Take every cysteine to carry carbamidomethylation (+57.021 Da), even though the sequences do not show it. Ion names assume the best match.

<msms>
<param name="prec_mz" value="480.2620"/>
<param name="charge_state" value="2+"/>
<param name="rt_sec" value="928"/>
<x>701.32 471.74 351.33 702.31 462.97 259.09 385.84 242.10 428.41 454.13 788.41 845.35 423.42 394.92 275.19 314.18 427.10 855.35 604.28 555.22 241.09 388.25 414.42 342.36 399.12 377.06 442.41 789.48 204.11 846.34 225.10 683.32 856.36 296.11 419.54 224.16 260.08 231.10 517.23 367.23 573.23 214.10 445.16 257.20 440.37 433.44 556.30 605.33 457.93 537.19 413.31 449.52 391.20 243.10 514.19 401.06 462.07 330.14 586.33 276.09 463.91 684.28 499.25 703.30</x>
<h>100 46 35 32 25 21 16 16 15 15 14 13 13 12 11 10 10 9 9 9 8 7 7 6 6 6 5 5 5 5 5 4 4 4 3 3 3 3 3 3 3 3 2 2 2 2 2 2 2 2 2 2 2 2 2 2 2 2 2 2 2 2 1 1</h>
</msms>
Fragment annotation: 231.10 -> a3; 241.09 -> b3-H2O; 242.10 -> b3-NH3; 257.20 -> y2-H2O; 259.09 -> b3; 275.19 -> y2; 351.33 -> y6(2+); 385.84 -> y7-H2O(2+); 388.25 -> y3; 394.92 -> y7(2+); 423.42 -> y8(2+); 517.23 -> y4; 555.22 -> b6-NH3; 556.30 -> b6-NH3 13C; 604.28 -> y5; 605.33 -> y5 13C; 683.32 -> y6-H2O; 701.32 -> y6; 702.31 -> y6 13C; 788.41 -> y7; 789.48 -> y7 13C; 845.35 -> y8; 846.34 -> y8 13C
Assignment: NGSPSEIKK, high
Theoretical neutral mass: 958.5084 Da | Bonds covered: 7 of 8 | Species: Bacillus subtilis | Observed mass: 958.509 Da

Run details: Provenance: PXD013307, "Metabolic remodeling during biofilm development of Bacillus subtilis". The sample was obtained from Bacillus subtilis subsp. subtilis NCIB 3610 = ATCC 6051 = DSM 10. Recorded for this sample: strain: NCIB 3610; material: pellicle biofilm cells; time: 28 h. The digest was prepared with trypsin. Fragmentation used: HCD. Fragment masses are of low resolution, good to about 0.5 m/z.